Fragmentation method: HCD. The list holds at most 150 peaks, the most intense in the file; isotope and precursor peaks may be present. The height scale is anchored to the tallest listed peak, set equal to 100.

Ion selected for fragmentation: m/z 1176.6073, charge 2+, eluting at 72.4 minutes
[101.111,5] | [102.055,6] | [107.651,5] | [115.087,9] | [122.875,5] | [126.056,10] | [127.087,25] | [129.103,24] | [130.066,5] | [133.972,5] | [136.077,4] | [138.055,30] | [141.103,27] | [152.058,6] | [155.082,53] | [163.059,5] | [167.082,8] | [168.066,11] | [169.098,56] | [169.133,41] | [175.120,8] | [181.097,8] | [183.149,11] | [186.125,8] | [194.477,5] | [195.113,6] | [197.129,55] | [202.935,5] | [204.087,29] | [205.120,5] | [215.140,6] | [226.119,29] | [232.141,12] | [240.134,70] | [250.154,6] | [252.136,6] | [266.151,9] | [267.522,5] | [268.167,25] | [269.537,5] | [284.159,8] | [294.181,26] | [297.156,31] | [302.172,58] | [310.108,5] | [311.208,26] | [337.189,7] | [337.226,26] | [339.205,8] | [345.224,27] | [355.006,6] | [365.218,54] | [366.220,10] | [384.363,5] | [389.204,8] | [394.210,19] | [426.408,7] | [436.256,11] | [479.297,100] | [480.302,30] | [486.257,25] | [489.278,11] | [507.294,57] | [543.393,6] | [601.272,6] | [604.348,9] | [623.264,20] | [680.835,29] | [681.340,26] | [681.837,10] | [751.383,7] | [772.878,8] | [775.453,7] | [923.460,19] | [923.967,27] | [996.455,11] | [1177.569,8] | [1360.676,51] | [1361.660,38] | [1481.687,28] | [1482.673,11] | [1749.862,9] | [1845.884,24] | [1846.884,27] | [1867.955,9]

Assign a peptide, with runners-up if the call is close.
GPLPAAPPVAPERQPSWDPSPVS (prob. 99%)

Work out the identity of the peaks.
immonium E = 102.055, a2 = 127.087, b2 = 155.082, y2 = 205.120, internal-PAA = 240.134, b3-H2O = 250.154, internal-APP = 266.151, b3 = 268.167, y3-H2O = 284.159, internal-PPV = 294.181, y3 = 302.172, internal-PAAP = 337.189, a4 = 337.226, b4 = 365.218, b4 isotope = 366.220, y4 = 389.204, b5 = 436.256, a6 = 479.297, a6 isotope = 480.302, y5 = 486.257, b6-H2O = 489.278, b6 = 507.294, b7 = 604.348, y17 2+ = 923.460, y17 2+ isotope = 923.967

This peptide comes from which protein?
Reticulon-4 (RTN4, Q9NQC3), residues 92 to 114.

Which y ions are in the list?
y2, y3, y4, y5 and y17.

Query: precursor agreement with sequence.
That is an error of +3.8 ppm, since the calculated m/z is 1176.6028.